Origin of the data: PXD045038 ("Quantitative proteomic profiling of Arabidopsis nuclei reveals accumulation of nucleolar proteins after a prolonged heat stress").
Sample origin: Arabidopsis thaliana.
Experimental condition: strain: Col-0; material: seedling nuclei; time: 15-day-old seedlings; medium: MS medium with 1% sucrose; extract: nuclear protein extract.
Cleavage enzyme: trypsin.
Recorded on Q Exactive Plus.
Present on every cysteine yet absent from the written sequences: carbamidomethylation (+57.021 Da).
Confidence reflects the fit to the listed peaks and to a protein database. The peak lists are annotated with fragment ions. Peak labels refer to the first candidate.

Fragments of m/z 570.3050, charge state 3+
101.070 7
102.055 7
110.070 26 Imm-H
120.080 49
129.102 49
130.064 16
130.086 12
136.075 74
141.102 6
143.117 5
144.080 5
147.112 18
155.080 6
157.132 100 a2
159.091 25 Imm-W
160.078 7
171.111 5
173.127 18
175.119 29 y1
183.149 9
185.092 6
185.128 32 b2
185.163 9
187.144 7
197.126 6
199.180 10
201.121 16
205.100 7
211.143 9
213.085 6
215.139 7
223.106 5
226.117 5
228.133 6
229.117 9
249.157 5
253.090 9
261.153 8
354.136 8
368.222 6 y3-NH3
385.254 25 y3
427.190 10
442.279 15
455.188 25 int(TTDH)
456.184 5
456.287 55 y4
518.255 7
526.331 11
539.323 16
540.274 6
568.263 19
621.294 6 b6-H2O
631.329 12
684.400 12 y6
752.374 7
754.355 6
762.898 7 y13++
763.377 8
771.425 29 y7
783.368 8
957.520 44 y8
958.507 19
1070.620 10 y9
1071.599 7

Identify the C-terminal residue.
R, arginine.

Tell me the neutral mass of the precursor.
The m/z less the proton mass (1.00728), all multiplied by 3, is 1707.893 Da.

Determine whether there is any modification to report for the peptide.
No, nothing to report.

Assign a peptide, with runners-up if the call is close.
ALTTDHIWSLDAPLR
Conf.: 99%
Competing matches: nothing close

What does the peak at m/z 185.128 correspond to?
The ion at m/z 185.128 is b2, corresponding to the first 2 residues (AL), charge 1+.

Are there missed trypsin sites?
Missed cleavages: none.

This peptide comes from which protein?
AT3g19120/MVI11_3 (At3g19120, Q9LJL8), residues 99 to 113; number of other genes with the same peptide: 2.